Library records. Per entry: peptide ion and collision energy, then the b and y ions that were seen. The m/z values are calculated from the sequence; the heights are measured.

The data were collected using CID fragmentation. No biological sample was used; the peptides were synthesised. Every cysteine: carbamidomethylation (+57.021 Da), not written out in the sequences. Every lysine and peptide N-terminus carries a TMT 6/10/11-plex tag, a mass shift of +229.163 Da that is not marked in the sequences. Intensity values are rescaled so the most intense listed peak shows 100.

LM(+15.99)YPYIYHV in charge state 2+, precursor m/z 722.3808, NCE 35
255.145;17 [y2]
343.254;3 [b1]
418.208;15 [y3]
490.290;3 [b2]
531.293;3 [y4]
653.353;9 [b3]
663.841;100 [b8++]
694.356;4 [y5]
791.409;4 [y6]
913.469;20 [b5]
954.472;1 [y7]
1026.553;57 [b6]
1101.507;2 [y8]
1189.616;92 [b7]

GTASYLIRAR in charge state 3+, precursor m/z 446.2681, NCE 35
175.119;16 [y1]
201.632;1 [y3++]
246.156;12 [y2]
258.174;6 [y4++]
287.192;1 [b1]
314.716;10 [y5++]
388.239;8 [b2]
396.248;6 [y6++]
402.257;9 [y3]
439.764;1 [y7++]
459.276;14 [b3]
475.283;5 [y8++]
515.341;13 [y4]
525.806;8 [y9++]
546.308;100 [b4]
581.843;32 [b9++]
628.425;5 [y5]
709.372;49 [b5]
791.489;1 [y6]
822.456;15 [b6]
878.521;1 [y7]
935.540;3 [b7]

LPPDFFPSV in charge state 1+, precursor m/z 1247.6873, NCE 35
652.387;25 [b4]
799.455;13 [b5]
905.440;100 [y8]
946.524;36 [b6]
1043.576;2 [b7]
1130.608;4 [b8]

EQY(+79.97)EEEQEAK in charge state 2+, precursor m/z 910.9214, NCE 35
359.213;44 [b1]
376.276;71 [y1]
447.313;100 [y2]
487.271;26 [b2]
546.275;2 [y7++]
576.355;41 [y3]
667.789;3 [y8++]
704.414;60 [y4]
730.301;29 [b3]
731.819;12 [y9++]
833.457;85 [y5]
859.344;51 [b4]
962.499;50 [y6]
988.386;59 [b5]
1091.542;34 [y7]
1117.429;88 [b6]
1245.487;44 [b7]
1334.571;20 [y8]
1374.530;79 [b8]
1445.567;98 [b9]
1462.630;9 [y9]

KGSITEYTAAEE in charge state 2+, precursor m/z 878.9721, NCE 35
520.225;1 [y5]
537.832;27 [b6++]
587.428;4 [b1]
619.363;27 [b7++]
669.887;47 [b8++]
683.288;10 [y6]
705.406;75 [b9++]
731.482;8 [b3]
740.924;94 [b10++]
805.445;100 [b11++]
844.566;5 [b4]
945.613;5 [b5]
1074.656;9 [b6]
1237.719;12 [b7]
1338.767;2 [b8]
1409.804;3 [b9]
1480.841;3 [b10]

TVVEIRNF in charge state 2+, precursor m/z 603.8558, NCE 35
280.129;2 [y2]
331.218;9 [b1]
430.286;12 [b2]
436.230;2 [y3]
464.295;35 [b6++]
521.316;11 [b7++]
529.355;17 [b3]
549.314;93 [y4]
658.397;100 [b4]
678.357;4 [y5]
771.481;11 [b5]
777.425;9 [y6]
876.494;10 [y7]

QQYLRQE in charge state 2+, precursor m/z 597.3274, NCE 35
276.119;5 [y2]
358.229;27 [b1]
432.220;11 [y3]
459.772;100 [b5++]
486.287;36 [b2]
523.801;63 [b6++]
545.304;12 [y4]
649.351;50 [b3]
708.367;20 [y5]
762.435;58 [b4]
836.426;32 [y6]
918.536;7 [b5]

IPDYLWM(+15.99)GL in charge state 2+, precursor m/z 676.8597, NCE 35
336.159;40 [y3]
343.254;33 [b1]
522.238;52 [y4]
555.334;12 [b3]
635.322;19 [y5]
718.397;24 [b4]
798.385;5 [y6]
831.481;100 [b5]
1010.465;34 [y8]
1017.561;85 [b6]
1164.596;5 [b7]
1221.618;5 [b8]

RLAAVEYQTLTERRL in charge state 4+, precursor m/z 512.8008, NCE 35
222.656;50 [y3++]
435.274;83 [b6++]
444.304;17 [y3]
516.806;17 [b7++]
580.835;83 [b8++]
587.667;33 [b13+++]
590.328;67 [y9++]
631.359;100 [b9++]
654.849;83 [y10++]
687.901;17 [b10++]
704.383;33 [y11++]
740.498;33 [b5]
775.420;17 [y13++]
802.946;100 [b12++]

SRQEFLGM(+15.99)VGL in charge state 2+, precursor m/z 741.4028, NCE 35
288.192;5 [y3]
439.240;2 [b5++]
473.303;8 [b2]
492.249;5 [y5]
495.782;18 [b6++]
524.293;18 [b7++]
597.811;60 [b8++]
601.362;20 [b3]
605.333;5 [y6]
647.345;100 [b9++]
675.856;83 [b10++]
730.405;20 [b4]
752.401;2 [y7]
877.473;15 [b5]
990.557;27 [b6]
1047.578;8 [b7]
1194.614;8 [b8]